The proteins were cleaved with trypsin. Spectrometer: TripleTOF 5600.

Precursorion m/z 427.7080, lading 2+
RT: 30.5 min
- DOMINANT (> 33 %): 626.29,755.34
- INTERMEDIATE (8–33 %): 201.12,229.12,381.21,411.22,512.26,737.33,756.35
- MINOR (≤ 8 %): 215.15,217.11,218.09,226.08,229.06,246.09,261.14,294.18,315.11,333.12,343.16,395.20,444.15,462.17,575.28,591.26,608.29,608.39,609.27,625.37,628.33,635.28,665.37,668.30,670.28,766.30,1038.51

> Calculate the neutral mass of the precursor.
Subtract 1.00728 from the m/z and multiply the result by 2: 853.401 Da.

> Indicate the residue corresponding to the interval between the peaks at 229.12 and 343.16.
Spacing 114.04 -> asparagine (N), residue mass 114.04.

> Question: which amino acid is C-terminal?
K (lysine).

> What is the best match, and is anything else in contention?
VENMSFK
How sure: 99%
Not ruled out: none in contention

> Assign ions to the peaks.
626.29: y5
755.34: y6
201.12: a2
229.12: b2
512.26: y4
381.21: y3
737.33: y6-H2O
294.18: y2
609.27: y5-NH3
246.09: internal-NM
343.16: b3
608.29: y5-H2O

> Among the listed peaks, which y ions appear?
y2, y3, y4, y5 and y6.

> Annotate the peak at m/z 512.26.
The peak at m/z 512.26 is the ion y4, which here means the last 4 residues (MSFK), charge 1+.